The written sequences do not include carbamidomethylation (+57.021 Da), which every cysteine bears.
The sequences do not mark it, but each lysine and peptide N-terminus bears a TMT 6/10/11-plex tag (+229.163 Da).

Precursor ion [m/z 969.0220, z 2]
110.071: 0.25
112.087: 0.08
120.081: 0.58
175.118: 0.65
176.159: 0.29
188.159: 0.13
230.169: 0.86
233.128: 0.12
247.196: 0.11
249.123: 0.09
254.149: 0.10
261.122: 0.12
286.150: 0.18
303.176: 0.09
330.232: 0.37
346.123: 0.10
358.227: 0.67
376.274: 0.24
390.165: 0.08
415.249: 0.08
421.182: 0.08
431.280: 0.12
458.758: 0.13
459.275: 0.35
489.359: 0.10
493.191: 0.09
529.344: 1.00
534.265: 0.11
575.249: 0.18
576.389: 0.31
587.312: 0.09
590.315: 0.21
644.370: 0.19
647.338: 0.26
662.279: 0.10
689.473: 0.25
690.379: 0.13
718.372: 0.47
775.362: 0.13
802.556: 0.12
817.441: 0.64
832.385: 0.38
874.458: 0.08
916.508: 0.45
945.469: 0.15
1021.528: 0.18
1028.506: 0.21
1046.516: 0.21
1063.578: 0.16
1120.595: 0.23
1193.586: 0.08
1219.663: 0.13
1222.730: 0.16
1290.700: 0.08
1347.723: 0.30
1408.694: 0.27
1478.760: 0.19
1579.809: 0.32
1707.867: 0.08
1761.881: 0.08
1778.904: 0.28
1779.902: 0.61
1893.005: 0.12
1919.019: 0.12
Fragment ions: y1 +R = 175.118 | y2 +Q = 303.176 | y4 +LL = 529.344 | y5 +D = 644.370 | y7 +TE = 874.458 | y8 +F = 1021.528 | y9 +V = 1120.595 | y10 +V = 1219.663 | y11 +A = 1290.700 | y12 +G = 1347.723 | y13 +M = 1478.760 | y14 +T = 1579.809 | b1 +Q = 358.227 | b2 +T = 459.275 | b3 +M = 590.315 | b4 +G = 647.338 | b5 +A = 718.372 | b6 +V = 817.441 | b7 +V = 916.508 | b8 +F = 1063.578 | b11 +TED = 1408.694 | y2-NH3 = 286.150 | a1 = 330.232 | a2 = 431.280 | a5 = 690.379 | int FT = 249.123 | int TED = 346.123 | int FTED = 493.191 | imm(R-NH3) = 112.087 | imm(F) = 120.081 | cleaved tag = 230.169
Leading candidate: QTMGAVVFTEDLLQR
Confidence in the match: 0.99
Alternatives: none
PTMs: only the fixed ones
Theoretical neutral mass: 1936.0291 Da
Mass error: +0.2 ppm
Backbone bonds with an ion: 12 of 14
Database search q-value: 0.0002
Protein: Uncharacterized protein (NEMVEDRAFT_v1g119814, A7SIM9)
Protein positions: 231-245
Measured neutral mass: 1936.029 Da
Residues the ladder does not order: T9-E10

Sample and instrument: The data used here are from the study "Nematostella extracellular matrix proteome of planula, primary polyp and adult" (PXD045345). Sampled organism(s): Nematostella vectensis. The sample: material: decellularized mesoglea (extracellular matrix). Digested with trypsin. Spectra were acquired on Q Exactive.